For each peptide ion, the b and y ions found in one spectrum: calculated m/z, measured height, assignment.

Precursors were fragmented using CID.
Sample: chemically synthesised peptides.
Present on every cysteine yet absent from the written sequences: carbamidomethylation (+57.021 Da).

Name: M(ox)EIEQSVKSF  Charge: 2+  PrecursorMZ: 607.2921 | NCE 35
{253.118, 5605} = y(2)
{277.085, 3088} = b(2)
{284.160, 12} = y(5)++
{348.190, 22} = y(6)++
{381.213, 9999} = y(3)
{390.169, 6547} = b(3)
{412.711, 25} = y(7)++
{480.282, 1932} = y(4)
{481.237, 1035} = b(8)++
{519.212, 2561} = b(4)
{524.753, 9242} = b(9)++
{533.774, 594} = y(9)++
{567.314, 5161} = y(5)
{647.271, 2459} = b(5)
{695.372, 2810} = y(6)
{734.303, 1350} = b(6)
{824.415, 7655} = y(7)
{833.371, 7626} = b(7)
{937.499, 5058} = y(8)
{961.466, 4489} = b(8)
{1048.498, 1001} = b(9)
{1066.542, 464} = y(9)

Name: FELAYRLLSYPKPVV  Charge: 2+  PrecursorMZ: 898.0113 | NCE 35
{277.118, 143} = b(2)
{314.207, 1349} = y(3)
{390.202, 164} = b(3)
{395.229, 42} = y(7)++
{442.302, 434} = y(4)
{461.239, 80} = b(4)
{508.313, 50} = y(9)++
{539.355, 1949} = y(5)
{547.306, 11} = b(9)++
{586.364, 158} = y(10)++
{624.303, 80} = b(5)
{628.837, 52} = b(10)++
{677.364, 95} = b(11)++
{702.419, 888} = y(6)
{703.414, 345} = y(12)++
{741.411, 94} = b(12)++
{759.956, 1752} = y(13)++
{780.404, 1393} = b(6)
{789.451, 2090} = y(7)
{789.938, 2090} = b(13)++
{824.477, 185} = y(14)++
{839.472, 1072} = b(14)++
{893.488, 4} = b(7)
{902.535, 8} = y(8)
{1006.572, 3818} = b(8)
{1015.619, 296} = y(9)
{1093.604, 2578} = b(9)
{1171.720, 224} = y(10)
{1256.667, 9999} = b(10)
{1334.783, 429} = y(11)
{1353.720, 226} = b(11)
{1405.820, 182} = y(12)
{1481.815, 5429} = b(12)
{1518.904, 25} = y(13)
{1578.868, 8} = b(13)
{1647.947, 6} = y(14)

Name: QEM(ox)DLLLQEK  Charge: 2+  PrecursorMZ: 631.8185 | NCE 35
{258.108, 1744} = b(2)
{276.155, 1526} = y(2)
{372.237, 160} = y(6)++
{404.214, 4348} = y(3)
{405.144, 899} = b(3)
{429.750, 50} = y(7)++
{503.268, 7260} = y(8)++
{517.298, 9999} = y(4)
{520.171, 310} = b(4)
{567.789, 202} = y(9)++
{630.382, 19} = y(5)
{743.466, 1771} = y(6)
{746.339, 657} = b(6)
{858.493, 1799} = y(7)
{859.423, 1454} = b(7)
{987.482, 434} = b(8)
{1005.529, 1383} = y(8)
{1116.524, 422} = b(9)
{1134.571, 122} = y(9)

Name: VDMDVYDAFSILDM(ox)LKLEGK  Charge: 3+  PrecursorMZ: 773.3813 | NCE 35
{333.177, 98} = y(3)
{344.224, 64} = y(6)++
{346.143, 264} = b(3)
{446.261, 176} = y(4)
{461.170, 688} = b(4)
{475.255, 140} = y(8)++
{560.238, 809} = b(5)
{574.356, 258} = y(5)
{588.339, 215} = y(10)++
{631.855, 533} = y(11)++
{687.440, 229} = y(6)
{705.389, 487} = y(12)++
{723.302, 732} = b(6)
{740.908, 748} = y(13)++
{798.421, 1572} = y(14)++
{834.475, 288} = y(7)
{838.329, 347} = b(7)
{879.953, 9999} = y(15)++
{909.366, 262} = b(8)
{929.487, 3613} = y(16)++
{936.942, 250} = b(16)++
{949.502, 239} = y(8)
{987.000, 6313} = y(17)++
{993.484, 346} = b(17)++
{1056.434, 149} = b(9)
{1058.005, 227} = b(18)++
{1062.586, 115} = y(9)
{1086.516, 655} = b(19)++
{1143.466, 45} = b(10)
{1175.670, 35} = y(10)
{1262.702, 52} = y(11)
{1369.634, 40} = b(12)
{1480.808, 31} = y(13)
{1484.661, 34} = b(13)
{1758.898, 13} = y(15)

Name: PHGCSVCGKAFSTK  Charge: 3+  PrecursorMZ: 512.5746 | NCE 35
{147.113, 143} = y(1)
{168.100, 19} = y(3)++
{235.119, 1935} = b(2)
{241.634, 90} = y(4)++
{248.160, 173} = y(2)
{270.105, 119} = b(5)++
{277.153, 147} = y(5)++
{292.140, 211} = b(3)
{319.639, 126} = b(6)++
{335.193, 203} = y(3)
{341.200, 206} = y(6)++
{369.711, 543} = y(7)++
{399.655, 266} = b(7)++
{449.726, 994} = y(8)++
{452.171, 438} = b(4)
{482.261, 1820} = y(4)
{492.213, 1387} = b(9)++
{499.260, 396} = y(9)++
{527.732, 202} = b(10)++
{539.203, 481} = b(5)
{542.776, 368} = y(10)++
{553.298, 925} = y(5)
{622.792, 1157} = y(11)++
{638.271, 968} = b(6)
{644.782, 608} = b(12)++
{651.302, 9999} = y(12)++
{681.393, 885} = y(6)
{695.306, 1350} = b(13)++
{719.832, 1782} = y(13)++
{738.414, 629} = y(7)
{798.302, 239} = b(7)
{855.324, 263} = b(8)
{898.445, 572} = y(8)
{983.419, 6} = b(9)
{997.514, 50} = y(9)
{1054.456, 29} = b(10)
{1084.546, 78} = y(10)
{1244.576, 17} = y(11)